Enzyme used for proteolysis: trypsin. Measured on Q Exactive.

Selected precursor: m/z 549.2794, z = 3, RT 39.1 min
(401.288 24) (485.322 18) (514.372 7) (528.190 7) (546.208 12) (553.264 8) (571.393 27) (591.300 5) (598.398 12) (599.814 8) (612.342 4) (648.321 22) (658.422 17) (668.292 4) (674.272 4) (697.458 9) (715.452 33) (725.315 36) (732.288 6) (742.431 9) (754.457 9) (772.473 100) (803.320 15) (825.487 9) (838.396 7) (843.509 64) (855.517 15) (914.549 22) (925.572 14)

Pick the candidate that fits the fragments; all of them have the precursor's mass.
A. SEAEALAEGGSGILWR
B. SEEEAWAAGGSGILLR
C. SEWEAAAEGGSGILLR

B, which is SEEEAWAAGGSGILLR. The b and y ions that match come to 0 for A, 11 for B and 7 for C.

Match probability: 99%
Fragment assignments: 401.288 = y3+; 514.372 = y4+; 528.190 = b5-H2O+; 546.208 = b5+; 571.393 = y5+; 658.422 = y6+; 715.452 = y7+; 732.288 = b6+; 754.457 = y8-H2O+; 772.473 = y8+; 803.320 = b7+; 825.487 = y9-H2O+; 843.509 = y9+; 914.549 = y10+